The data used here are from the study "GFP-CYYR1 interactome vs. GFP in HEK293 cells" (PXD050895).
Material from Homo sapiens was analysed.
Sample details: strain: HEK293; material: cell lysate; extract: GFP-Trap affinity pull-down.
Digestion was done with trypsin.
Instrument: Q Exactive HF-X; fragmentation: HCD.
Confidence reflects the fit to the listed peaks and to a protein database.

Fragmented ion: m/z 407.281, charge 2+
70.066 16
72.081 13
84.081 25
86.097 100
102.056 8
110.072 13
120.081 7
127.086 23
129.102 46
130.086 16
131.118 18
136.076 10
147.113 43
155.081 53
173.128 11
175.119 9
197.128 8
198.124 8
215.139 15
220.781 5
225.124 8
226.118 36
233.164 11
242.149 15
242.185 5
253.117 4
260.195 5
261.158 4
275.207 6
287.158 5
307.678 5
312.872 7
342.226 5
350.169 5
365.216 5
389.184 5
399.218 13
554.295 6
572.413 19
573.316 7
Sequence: LQAIIKK - probable
Mods: none; Calculated mass: 812.5484 Da; Matched intensity: 45%; Bond coverage: 3 of 6; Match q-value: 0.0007; Residues the ladder does not order: L1-Q2, A3-I5
Peak identities:
147.113 → y1
275.207 → y2
572.413 → y5
242.149 → b2
129.102 → y1-H2O
130.086 → y1-NH3
342.226 → y6-NH3++
225.124 → b2-NH3
84.081 → Imm-K-NH3
86.097 → Imm-L/I